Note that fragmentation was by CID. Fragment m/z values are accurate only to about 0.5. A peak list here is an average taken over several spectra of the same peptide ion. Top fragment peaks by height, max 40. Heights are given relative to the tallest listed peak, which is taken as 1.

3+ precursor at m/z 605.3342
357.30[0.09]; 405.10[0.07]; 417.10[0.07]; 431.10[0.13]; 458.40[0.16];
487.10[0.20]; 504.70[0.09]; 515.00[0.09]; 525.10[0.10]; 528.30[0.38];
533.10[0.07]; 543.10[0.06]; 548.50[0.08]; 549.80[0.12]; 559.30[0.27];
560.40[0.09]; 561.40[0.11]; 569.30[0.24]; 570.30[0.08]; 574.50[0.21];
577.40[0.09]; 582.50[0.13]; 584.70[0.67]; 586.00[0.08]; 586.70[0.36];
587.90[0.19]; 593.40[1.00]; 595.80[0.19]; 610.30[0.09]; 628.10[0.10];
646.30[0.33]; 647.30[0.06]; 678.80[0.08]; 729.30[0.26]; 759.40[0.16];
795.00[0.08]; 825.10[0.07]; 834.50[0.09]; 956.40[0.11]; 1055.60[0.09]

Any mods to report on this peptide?
Negative.

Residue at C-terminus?
Lysine, K.

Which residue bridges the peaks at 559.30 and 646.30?
A gap of 87.00 fits serine (S), residue mass 87.03.

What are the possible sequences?
  FDAAHVALMVLSTTPLK (prob. 99%)

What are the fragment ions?
b(11)++ at 584.70, b(10)++ at 528.30, y(6)+ at 646.30, y(5)+ at 559.30, b(14)++ at 729.30, y(7)+ at 759.40, y(4)+ at 458.40, b(9)+ at 956.40, y(3)+ at 357.30, b(10)+ at 1055.60, y(5)+ iso1 at 560.40, b(13)++ at 678.80, y(16)-H2O++ at 825.10, b(4)+ at 405.10, y(6)+ iso1 at 647.30

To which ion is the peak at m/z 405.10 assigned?
m/z 405.10: b(4)+, the first 4 residues (FDAA), charge 1+.

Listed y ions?
y3, y4, y5, y6 and y7.